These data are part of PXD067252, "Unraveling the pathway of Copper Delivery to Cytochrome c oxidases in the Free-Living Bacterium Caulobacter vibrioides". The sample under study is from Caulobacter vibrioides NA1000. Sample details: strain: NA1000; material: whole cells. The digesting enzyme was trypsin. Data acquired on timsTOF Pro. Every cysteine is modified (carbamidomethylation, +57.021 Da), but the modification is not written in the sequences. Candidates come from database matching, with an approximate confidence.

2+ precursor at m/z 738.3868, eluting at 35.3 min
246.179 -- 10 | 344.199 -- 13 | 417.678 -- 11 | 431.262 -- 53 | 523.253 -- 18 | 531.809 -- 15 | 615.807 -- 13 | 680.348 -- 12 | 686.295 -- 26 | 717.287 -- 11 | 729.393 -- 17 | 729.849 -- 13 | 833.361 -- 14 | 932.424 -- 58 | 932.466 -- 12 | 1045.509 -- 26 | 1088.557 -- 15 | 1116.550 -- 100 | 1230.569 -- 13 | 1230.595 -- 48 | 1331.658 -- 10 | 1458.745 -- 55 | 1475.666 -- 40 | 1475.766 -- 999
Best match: PAMDRDFVIANVK
ID confidence: very high
Formula: C65H106N18O19S | Theoretical neutral mass: 1474.7602 Da | Mass error: -0.8 ppm | Backbone bonds with an ion: 6 of 12 | From protein: Large ribosomal subunit protein bL25 (rplY, B8GZU9) | Location: 171-183
Fragment annotation: 246.18 [y2], 431.26 [y4], 686.30 [b6], 833.36 [b7], 932.42 [b8], 1045.51 [b9], 523.25 [b9²⁺], 1116.55 [b10], 1230.60 [b11], 615.81 [b11²⁺], 1088.56 [a10], 729.39 [p-H2O²⁺], 1475.77 [p]